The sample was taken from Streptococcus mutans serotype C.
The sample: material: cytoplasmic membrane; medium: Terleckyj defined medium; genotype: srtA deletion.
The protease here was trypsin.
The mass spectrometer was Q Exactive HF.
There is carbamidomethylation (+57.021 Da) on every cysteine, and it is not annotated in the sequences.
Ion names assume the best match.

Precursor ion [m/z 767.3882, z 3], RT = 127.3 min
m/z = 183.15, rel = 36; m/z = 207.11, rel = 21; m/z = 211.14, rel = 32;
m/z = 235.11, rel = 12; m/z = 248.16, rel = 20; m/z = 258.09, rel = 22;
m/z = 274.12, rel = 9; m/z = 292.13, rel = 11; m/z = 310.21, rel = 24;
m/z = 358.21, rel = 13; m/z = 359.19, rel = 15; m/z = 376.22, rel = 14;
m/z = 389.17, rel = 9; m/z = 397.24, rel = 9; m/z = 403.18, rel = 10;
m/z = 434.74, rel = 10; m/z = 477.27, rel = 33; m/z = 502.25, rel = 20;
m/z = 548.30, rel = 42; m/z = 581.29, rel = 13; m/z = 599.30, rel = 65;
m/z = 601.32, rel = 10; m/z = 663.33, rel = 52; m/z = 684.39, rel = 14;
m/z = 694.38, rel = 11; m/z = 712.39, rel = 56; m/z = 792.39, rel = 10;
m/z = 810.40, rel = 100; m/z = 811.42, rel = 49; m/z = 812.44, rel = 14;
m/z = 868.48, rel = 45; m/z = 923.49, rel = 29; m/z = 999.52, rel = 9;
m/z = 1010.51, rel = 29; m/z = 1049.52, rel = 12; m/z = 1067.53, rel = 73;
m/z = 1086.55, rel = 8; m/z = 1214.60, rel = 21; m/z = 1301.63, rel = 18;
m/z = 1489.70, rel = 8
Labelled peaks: 248.16 y2 +TK, 376.22 y3 +Q, 477.27 y4 +T, 548.30 y5 +A, 663.33 y6 +D, 810.40 y7 +F, 923.49 y8 +L, 1010.51 y9 +S, 1067.53 y10 +G, 1214.60 y11 +F, 1301.63 y12 +S, 1489.70 y14 +GM, 211.14 b2 +PI, 310.21 b3 +V, 397.24 b4 +S, 599.30 b6 +SD, 712.39 b7 +I, 868.48 b9 +VG, 999.52 b10 +M, 1086.55 b11 +S, 358.21 y3-H2O, 359.19 y3-NH3, 792.39 y7-H2O, 1049.52 y10-H2O, 581.29 b6-H2O, 694.38 b7-H2O, 183.15 a2, 684.39 a7, 207.11 internal SF-CO, 235.11 internal SF, 274.12 internal SFG-H2O, 292.13 internal SFG, 389.17 internal VSSD, 403.18 internal SSDI
Rank 1: PIVSSDIVGMSFGSLFDATQTK
Match probability: 99%
Elemental formula: C102H162N24O34S | Calculated mass: 2299.1406 Da | Precursor mass error: +0.9 ppm | Intensity explained: 88% | Backbone bonds with an ion: 18 of 21 | From protein: Glyceraldehyde-3-phosphate dehydrogenase (gapC, Q8DVV3) | Protein positions: 278-299 | Taxon: Streptococcus mutans | Neutral mass: 2299.143 Da | Specificity: one end was not made by the enzyme